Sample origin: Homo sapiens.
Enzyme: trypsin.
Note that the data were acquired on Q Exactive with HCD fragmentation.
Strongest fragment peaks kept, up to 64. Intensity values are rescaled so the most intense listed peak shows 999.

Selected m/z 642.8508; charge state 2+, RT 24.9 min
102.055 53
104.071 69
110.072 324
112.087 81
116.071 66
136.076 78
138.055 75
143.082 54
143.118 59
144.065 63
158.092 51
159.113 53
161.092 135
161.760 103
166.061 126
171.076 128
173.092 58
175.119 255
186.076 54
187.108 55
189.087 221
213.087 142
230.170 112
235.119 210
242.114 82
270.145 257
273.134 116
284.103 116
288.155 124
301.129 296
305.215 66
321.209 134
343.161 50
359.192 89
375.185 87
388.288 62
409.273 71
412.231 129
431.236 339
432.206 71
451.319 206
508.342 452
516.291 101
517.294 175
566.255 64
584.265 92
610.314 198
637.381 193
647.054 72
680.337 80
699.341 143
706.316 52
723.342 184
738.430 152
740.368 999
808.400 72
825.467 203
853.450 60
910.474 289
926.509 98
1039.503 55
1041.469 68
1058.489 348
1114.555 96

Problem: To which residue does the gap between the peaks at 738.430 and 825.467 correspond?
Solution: The gap is 87.037, which matches serine (S), residue mass 87.032.

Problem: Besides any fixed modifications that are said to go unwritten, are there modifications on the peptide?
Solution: Yes, the peptide is modified: a TMTpro tag on K10.

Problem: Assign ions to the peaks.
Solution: 102.055 -> imm(E) | 161.092 -> a2 | 171.076 -> b2-H2O | 189.087 -> b2 | 270.145 -> b3-H2O | 288.155 -> b3 | 305.215 -> whole tag | 359.192 -> b4 | 451.319 -> y1 | 508.342 -> y2 | 637.381 -> y3 | 738.430 -> y4 | 825.467 -> y5 | 926.509 -> y6

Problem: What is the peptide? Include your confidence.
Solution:
#1 TSVATSTEGK[+304.2071] [99%]

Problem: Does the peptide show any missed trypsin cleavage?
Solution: Zero.